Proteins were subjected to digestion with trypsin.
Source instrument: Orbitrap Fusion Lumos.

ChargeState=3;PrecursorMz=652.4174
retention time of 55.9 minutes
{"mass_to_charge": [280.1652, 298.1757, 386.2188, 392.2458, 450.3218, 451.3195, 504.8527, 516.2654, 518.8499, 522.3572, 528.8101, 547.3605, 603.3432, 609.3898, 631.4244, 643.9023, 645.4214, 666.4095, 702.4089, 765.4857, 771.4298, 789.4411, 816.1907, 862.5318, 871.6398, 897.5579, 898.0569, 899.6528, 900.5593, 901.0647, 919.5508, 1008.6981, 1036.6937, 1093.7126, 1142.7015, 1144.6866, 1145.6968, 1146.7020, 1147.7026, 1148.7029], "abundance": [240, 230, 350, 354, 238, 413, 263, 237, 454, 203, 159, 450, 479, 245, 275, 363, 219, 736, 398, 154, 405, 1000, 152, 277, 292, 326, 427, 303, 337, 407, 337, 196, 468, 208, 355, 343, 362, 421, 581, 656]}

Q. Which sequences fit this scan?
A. [TMTpro]-RVILLHGPVGSAK[TMTpro]
Probability: 0.99

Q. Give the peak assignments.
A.
451.3195  y1
522.3572  y2
609.3898  y3
666.4095  y4
765.4857  y5
862.5318  y6
919.5508  y7
528.8101  y8^2
450.3218  b5^2
1036.6937  b6
518.8499  b6^2
1093.7126  b7
547.3605  b7^2
645.4214  b9^2
1008.6981  a6
Probable second peptide in the scan: [TMTpro]-SPNVSPLSAE (2+, m/z 652.85): y5 516.2654, b3 603.3432, b4 702.4089, b5 789.4411